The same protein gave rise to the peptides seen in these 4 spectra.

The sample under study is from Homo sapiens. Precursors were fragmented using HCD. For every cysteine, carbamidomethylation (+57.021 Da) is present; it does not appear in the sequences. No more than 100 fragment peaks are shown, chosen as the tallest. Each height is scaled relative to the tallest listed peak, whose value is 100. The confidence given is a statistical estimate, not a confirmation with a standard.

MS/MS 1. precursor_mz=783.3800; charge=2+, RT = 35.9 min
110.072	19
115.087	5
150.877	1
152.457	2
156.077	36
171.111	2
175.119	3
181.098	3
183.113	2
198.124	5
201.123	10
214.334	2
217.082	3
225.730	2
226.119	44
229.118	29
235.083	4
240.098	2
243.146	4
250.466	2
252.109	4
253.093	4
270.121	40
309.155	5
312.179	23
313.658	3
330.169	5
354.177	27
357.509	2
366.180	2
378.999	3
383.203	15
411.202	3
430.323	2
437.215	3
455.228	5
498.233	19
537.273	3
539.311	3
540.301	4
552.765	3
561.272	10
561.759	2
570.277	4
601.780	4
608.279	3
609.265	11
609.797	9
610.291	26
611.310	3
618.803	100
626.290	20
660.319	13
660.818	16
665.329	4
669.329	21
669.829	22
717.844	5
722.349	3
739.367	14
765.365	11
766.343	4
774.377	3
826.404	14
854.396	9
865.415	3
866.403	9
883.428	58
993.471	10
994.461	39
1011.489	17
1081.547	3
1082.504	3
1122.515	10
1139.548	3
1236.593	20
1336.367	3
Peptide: IDTPQQGSIQDINH
Certainty: very strong
Peak labels:
  110.07 immonium H
  156.08 y1
  198.12 PQ-CO internal
  201.12 a2
  217.08 DT internal
  226.12 PQ internal
  229.12 b2
  252.11 y2-H2O
  253.09 y2-NH3
  270.12 y2
  330.17 b3
  354.18 PQQ internal
  366.18 y3-NH3
  383.20 y3
  411.20 PQQG internal
  455.23 TPQQ internal
  498.23 y4
  537.27 b5-H2O
  561.27 y10-H2O++
  561.76 y10-NH3++
  570.28 y10++
  608.28 y5-H2O
  609.27 y5-NH3
  609.80 y11-H2O++
  610.29 y11-NH3++
  618.80 y11++
  626.29 y5
  660.32 y12-H2O++
  660.82 y12-NH3++
  665.33 b6-H2O
  669.33 y12++
  669.83 y12++ iso1
  717.84 y13-H2O++
  722.35 b7-H2O
  739.37 y6
  774.38 precursor-H2O++
  826.40 y7
  865.42 y8-H2O
  866.40 y8-NH3
  883.43 y8
  993.47 y9-H2O
  994.46 y9-NH3
  1011.49 y9
  1122.52 y10-NH3
  1139.55 y10
  1236.59 y11

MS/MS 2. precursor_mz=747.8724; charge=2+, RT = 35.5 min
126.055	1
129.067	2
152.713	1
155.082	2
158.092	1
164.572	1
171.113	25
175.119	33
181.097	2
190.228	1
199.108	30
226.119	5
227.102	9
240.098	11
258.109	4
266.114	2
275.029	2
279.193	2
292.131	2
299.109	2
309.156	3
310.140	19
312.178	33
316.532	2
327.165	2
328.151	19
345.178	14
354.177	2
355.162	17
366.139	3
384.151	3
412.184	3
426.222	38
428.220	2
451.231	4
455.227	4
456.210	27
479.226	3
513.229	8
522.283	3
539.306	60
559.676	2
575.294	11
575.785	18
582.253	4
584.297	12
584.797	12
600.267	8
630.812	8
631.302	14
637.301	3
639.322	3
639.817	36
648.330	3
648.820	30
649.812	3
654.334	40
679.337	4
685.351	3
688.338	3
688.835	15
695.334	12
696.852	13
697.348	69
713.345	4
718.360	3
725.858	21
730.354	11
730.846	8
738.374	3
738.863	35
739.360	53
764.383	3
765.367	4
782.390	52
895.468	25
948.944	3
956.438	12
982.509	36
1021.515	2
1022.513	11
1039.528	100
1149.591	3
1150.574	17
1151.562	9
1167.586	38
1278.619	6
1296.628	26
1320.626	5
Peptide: TPQ[Deamidated]QGSIQDINHR
Certainty: very strong
Peak labels:
  158.09 y1-NH3
  171.11 a2
  175.12 y1
  181.10 b2-H2O
  199.11 b2
  227.10 PQ[Deamidated] internal
  258.11 Q[Deamidated]Q internal
  310.14 b3-H2O
  312.18 y2
  328.15 b3
  355.16 PQ[Deamidated]Q internal
  412.18 PQ[Deamidated]QG internal
  426.22 y3
  456.21 b4
  513.23 b5
  522.28 y4-NH3
  539.31 y4
  575.29 y10-H2O++
  575.79 y10-NH3++
  582.25 b6-H2O
  584.30 y10++
  584.80 y10++ iso1
  600.27 b6
  637.30 y5-NH3
  639.82 y11-H2O++
  648.82 y11++
  654.33 y5
  685.35 a7
  688.34 y12-H2O++
  688.84 y12-NH3++
  695.33 b7-H2O
  697.35 y12++
  713.35 b7
  738.86 precursor-H2O++
  739.36 precursor-NH3++
  764.38 y6-H2O
  765.37 y6-NH3
  782.39 y6
  895.47 y7
  956.44 b9
  982.51 y8
  1021.52 y9-H2O
  1022.51 y9-NH3
  1039.53 y9
  1149.59 y10-H2O
  1150.57 y10-NH3
  1167.59 y10
  1278.62 y11-H2O
  1296.63 y11
  1320.63 b12

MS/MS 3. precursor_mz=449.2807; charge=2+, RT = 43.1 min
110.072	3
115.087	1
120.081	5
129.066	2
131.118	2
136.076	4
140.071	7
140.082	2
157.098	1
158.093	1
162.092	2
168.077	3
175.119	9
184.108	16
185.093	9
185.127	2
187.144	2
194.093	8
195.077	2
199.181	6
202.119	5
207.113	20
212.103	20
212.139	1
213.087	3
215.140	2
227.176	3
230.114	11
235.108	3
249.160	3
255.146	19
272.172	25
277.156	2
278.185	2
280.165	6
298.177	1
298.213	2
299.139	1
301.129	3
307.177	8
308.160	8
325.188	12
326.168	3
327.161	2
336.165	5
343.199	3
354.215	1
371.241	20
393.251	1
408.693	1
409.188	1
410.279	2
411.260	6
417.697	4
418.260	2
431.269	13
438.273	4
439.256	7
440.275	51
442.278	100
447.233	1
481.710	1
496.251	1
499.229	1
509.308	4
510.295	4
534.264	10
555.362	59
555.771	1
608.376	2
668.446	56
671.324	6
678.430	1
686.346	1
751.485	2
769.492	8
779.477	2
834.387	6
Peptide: QTLIAVPR
Certainty: very strong
Peak labels:
  158.09 y1-NH3
  175.12 y1
  185.13 IA internal
  187.14 TL-CO internal
  199.18 LI-CO internal
  202.12 a2
  212.10 b2-H2O
  213.09 b2-NH3
  215.14 TL internal
  227.18 LI internal
  230.11 b2
  255.15 y2-NH3
  272.17 y2
  278.19 y5++
  298.21 LIA internal
  325.19 b3-H2O
  326.17 b3-NH3
  343.20 b3
  354.22 y3-NH3
  371.24 y3
  438.27 b4-H2O
  439.26 b4-NH3
  440.28 precursor-H2O++
  442.28 y4
  509.31 b5-H2O
  510.30 b5-NH3
  555.36 y5
  608.38 b6-H2O
  668.45 y6
  751.49 y7-H2O
  769.49 y7

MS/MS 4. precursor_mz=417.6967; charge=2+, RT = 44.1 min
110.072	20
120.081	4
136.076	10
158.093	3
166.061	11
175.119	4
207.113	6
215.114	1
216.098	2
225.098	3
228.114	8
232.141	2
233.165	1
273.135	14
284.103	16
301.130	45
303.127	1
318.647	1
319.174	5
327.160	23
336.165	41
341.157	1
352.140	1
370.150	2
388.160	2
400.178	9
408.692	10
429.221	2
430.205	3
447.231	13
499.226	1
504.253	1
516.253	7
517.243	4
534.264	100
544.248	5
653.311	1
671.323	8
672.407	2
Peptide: YHSQSGR
Certainty: very strong
Peak labels:
  110.07 immonium H
  136.08 immonium Y
  158.09 y1-NH3
  175.12 y1
  215.11 y2-NH3
  216.10 SQ internal
  225.10 HS internal
  232.14 y2
  273.14 a2
  301.13 b2
  319.17 y3
  327.16 y6-H2O++
  336.17 y6++
  370.15 b3-H2O
  388.16 b3
  408.69 precursor-H2O++
  429.22 y4-H2O
  430.21 y4-NH3
  447.23 y4
  516.25 y5-H2O
  517.24 y5-NH3
  534.26 y5
  653.31 y6-H2O
  671.32 y6

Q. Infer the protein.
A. Interleukin-36 alpha (IL36A, Q9UHA7).

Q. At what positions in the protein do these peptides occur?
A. IDTPQQGSIQDINH (7-20), TPQQGSIQDINHR (9-21), QTLIAVPR (28-35), YHSQSGR (108-114).

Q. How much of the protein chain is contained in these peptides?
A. 30 of its 158 residues (19%).